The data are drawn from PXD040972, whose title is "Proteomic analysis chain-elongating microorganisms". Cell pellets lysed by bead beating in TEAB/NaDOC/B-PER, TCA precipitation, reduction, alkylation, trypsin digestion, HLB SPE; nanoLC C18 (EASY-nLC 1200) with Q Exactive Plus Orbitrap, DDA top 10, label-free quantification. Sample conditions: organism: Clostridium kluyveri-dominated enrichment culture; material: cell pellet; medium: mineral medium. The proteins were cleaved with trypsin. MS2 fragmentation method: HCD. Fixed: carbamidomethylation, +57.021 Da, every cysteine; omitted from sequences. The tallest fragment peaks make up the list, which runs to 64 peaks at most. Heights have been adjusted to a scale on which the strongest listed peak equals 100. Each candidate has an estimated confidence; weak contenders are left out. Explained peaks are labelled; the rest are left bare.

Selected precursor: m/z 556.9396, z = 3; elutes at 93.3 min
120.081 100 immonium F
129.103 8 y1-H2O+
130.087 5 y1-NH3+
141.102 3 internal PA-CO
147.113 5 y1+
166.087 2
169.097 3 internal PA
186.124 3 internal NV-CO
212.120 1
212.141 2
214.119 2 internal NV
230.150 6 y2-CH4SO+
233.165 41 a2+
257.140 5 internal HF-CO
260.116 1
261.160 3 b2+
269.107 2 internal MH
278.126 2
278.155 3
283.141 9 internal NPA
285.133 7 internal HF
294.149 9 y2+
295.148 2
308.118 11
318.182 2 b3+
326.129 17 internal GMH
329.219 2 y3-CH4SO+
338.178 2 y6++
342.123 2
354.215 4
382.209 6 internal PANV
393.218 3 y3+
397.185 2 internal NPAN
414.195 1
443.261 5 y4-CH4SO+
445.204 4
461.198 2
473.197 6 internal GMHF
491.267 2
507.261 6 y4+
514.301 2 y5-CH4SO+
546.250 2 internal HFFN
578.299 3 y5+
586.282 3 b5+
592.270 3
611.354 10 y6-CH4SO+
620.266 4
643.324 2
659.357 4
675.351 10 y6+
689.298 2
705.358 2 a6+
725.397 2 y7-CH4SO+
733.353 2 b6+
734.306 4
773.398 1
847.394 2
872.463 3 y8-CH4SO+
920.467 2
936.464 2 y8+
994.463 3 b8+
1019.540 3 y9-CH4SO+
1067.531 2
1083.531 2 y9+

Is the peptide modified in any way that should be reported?
Yes, it has oxidation on M13.

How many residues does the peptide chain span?
Number of residues: 14.

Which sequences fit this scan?
FIGMHFFNPANVM(ox)K
ID confidence: firm, 99%
Alternatives: none in contention

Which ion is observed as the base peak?
Peak at m/z 120.081, assigned immonium F: the immonium ion of phenylalanine.

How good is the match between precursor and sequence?
The calculated m/z is 556.9390, so the error is +1.0 ppm.